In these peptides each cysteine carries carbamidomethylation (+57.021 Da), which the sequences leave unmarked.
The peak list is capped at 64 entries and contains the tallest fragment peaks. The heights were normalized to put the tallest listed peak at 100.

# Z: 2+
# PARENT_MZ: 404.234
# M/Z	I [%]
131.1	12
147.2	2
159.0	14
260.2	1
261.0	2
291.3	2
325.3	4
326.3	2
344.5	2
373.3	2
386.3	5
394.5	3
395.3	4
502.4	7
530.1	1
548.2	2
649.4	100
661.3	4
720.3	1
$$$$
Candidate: SAFELLK (confidence 99%)
Calculated monoisotopic mass: 806.4538 Da
Bond coverage: 5 of 6
Observed mass: 806.453 Da
Order not shown by the fragments: S1-A2
Annotated peaks: {"131.1": "a2", "147.2": "y1", "159.0": "b2", "260.2": "y2", "325.3": "y5(2+)", "373.3": "y3", "395.3": "precursor-H2O(2+)", "502.4": "y4", "649.4": "y5", "661.3": "b6"}

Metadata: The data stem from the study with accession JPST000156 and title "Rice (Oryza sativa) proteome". Sample organism: Oryza sativa. Conditions of this sample: material: undifferentiated cultured cells; extract: tryptic digest. Protein cleavage by trypsin. MS instrument: LTQ Orbitrap. The fragment scans are low resolution (about ±0.5 m/z).